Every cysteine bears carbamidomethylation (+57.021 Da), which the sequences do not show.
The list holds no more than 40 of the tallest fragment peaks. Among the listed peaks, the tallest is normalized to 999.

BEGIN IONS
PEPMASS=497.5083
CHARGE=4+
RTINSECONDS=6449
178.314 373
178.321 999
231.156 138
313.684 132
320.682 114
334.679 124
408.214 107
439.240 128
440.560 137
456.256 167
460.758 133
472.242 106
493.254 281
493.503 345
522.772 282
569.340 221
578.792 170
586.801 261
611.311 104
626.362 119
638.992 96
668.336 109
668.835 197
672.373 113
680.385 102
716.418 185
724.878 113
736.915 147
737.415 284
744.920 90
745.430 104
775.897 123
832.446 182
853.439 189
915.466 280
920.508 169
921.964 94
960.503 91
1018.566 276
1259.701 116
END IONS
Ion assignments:
ion	m/z
b6^2	334.679
b7^2	408.214
c4	439.240
y10^3	440.560
b8^2	472.242
p-17^4	493.254
p-17^4 isotope	493.503
y8^2	522.772
z9^2	578.792
y9^2	586.801
c10^2	611.311
c11^2	668.336
c12^2	724.878
c7	832.446
z14^2	853.439
c15^2	915.466
z15^2	921.964
c8	960.503
Matches:
1) QHVGFVFQNFNLFPHR 99%
Mods: none
Calculated monoisotopic mass: 1986.0013 Da
Cleavages seen: 10 of 15
Neutral mass: 1986.004 Da

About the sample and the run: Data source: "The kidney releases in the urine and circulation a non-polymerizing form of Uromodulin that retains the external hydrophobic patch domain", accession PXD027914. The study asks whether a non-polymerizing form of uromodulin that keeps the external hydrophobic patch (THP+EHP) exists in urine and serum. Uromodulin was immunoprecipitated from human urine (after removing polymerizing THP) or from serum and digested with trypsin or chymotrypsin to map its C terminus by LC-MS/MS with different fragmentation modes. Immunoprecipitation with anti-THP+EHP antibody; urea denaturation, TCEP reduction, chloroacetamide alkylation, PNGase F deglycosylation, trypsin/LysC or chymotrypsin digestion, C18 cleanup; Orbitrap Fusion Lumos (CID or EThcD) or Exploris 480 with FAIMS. Conditions of this sample: organism: Homo sapiens; method: Orbitrap Fusion Lumos, trypsin digest, EThcD. The enzyme used for digestion was trypsin. MS/MS fragmentation: EThcD.